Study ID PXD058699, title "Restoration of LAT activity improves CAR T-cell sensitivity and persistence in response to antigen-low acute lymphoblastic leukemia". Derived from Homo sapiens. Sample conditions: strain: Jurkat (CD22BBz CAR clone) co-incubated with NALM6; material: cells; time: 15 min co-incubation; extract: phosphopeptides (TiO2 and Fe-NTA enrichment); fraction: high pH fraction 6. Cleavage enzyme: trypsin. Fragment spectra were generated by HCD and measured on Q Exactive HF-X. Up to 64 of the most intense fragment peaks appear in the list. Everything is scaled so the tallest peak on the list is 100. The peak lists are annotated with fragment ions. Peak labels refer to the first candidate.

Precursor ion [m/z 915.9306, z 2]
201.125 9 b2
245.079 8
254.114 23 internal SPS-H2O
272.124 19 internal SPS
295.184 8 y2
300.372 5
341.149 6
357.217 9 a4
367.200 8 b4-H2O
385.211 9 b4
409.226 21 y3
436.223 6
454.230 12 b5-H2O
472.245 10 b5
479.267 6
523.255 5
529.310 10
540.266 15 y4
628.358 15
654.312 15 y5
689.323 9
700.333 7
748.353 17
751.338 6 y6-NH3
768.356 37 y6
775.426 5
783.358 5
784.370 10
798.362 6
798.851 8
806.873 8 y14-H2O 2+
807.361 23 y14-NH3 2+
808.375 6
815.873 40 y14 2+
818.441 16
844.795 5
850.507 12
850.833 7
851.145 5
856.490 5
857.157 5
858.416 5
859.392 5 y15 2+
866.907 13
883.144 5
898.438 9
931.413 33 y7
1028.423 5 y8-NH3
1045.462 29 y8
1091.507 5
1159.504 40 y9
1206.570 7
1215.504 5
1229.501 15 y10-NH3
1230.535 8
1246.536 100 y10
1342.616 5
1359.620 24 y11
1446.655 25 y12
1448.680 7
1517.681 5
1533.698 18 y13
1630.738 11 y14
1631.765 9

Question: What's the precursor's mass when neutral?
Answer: 1829.847 Da, where the mass equals 2 times (m/z − 1.00728).

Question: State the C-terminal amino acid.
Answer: R, arginine.

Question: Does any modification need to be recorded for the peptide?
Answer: Yep: a heavy SILAC label on R16.

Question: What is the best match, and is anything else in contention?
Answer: ISPSSLSNNYNNMNNR(+6) (confidence 99%)